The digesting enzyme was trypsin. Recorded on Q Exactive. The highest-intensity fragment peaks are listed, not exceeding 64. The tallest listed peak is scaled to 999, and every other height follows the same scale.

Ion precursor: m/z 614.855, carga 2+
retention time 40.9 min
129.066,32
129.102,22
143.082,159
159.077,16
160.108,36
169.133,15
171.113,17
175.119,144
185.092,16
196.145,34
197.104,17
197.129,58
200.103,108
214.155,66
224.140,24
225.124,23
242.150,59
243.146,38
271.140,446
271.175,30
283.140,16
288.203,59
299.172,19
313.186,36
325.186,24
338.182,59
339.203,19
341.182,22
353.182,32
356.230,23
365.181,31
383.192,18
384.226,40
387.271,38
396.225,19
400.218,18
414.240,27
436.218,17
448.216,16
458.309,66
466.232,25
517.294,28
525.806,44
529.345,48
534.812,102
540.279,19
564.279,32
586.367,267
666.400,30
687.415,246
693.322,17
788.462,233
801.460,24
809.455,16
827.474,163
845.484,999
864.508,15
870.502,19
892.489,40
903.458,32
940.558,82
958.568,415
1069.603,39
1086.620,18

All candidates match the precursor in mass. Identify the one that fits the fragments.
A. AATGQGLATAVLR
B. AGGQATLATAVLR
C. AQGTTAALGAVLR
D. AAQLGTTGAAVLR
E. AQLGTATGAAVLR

(D)
A count of matched b and y ions gives 6 for A, 5 for B, 5 for C, 14 for D and 9 for E.

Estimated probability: 0.99
Peaks accounted for: 175.119: y1; 288.203: y2; 387.271: y3; 458.309: y4; 529.345: y5; 586.367: y6; 687.415: y7; 788.462: y8; 845.484: y9; 958.568: y10; 1086.620: y11; 143.082: b2; 271.140: b3; 384.226: b4; 271.175: y2-NH3; 827.474: y9-H2O; 414.240: y9-H2O²⁺; 940.558: y10-H2O; 1069.603: y11-NH3; 534.812: y11-H2O²⁺; 243.146: a3; 356.230: a4; 129.066: int. GA; 159.077: int. GT; 171.113: int. LG; 200.103: int. AQ; 214.155: int. QL-CO; 242.150: int. QL; 299.172: int. QLG; 313.186: int. AQL; 400.218: int. QLGT